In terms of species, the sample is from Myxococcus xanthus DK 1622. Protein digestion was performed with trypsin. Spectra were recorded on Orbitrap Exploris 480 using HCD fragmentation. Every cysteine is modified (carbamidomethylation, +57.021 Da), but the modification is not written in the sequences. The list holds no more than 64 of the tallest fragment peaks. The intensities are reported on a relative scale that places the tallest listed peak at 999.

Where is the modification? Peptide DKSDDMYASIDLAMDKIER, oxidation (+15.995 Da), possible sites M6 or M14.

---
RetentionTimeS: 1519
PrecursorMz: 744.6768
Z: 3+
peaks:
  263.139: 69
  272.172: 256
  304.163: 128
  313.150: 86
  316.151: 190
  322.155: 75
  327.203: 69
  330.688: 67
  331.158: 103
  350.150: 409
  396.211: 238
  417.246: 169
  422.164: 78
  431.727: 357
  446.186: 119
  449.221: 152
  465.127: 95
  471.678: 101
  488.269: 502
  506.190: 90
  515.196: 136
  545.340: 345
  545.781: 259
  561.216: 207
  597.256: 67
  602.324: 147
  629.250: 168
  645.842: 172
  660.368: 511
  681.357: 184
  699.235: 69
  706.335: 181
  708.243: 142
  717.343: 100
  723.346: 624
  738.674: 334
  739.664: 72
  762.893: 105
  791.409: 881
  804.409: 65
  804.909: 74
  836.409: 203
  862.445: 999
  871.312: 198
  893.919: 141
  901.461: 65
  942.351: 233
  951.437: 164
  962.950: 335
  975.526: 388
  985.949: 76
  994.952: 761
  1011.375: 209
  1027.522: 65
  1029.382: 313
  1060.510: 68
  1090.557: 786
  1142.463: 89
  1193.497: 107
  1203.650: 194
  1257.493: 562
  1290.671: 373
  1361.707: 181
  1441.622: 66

On the basis of y6 at 791.409, y7 at 862.445 and y9 at 1090.557, the site that fits is M6, not M14. site: M6 | peptide: DKSDDM(ox)YASIDLAMDKIER.

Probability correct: 0.99
Fragment ions: 862.445: y7, 791.409: y6, 1090.557: y9, 994.952: y17++, 723.346: prec-CH4SO+++, 1257.493: b11, 660.368: y5, 488.269: y8++, 975.526: y8, 1290.671: y11, 431.727: y7++, 545.340: y4, 962.950: y17-CH4SO++, 738.674: prec-H2O+++, 1029.382: b9, 545.781: y9++, 396.211: y6++, 942.351: b8, 1011.375: b9-H2O, 561.216: b5, 836.409: y14++, 871.312: b7, 1203.650: y10, 316.151: SID internal, 681.357: y12++, 706.335: y18+++, 1361.707: y12, 645.842: y11++, 417.246: y3, 629.250: b11++, 951.437: y16++, 602.324: y10++, 708.243: b6, 893.919: y15++, 515.196: b9++, 304.163: y2, 446.186: b4, 1193.497: b11-CH4SO, 762.893: y13++, 331.158: b3, 471.678: b8++, 465.127: SDDM(ox) internal, 506.190: b9-H2O++, 1142.463: b10, 313.150: b3-H2O, 985.949: y17-H2O++, 804.909: y14-CH4SO++ 13C, 330.688: y5++, 1441.622: b13, 804.409: y14-CH4SO++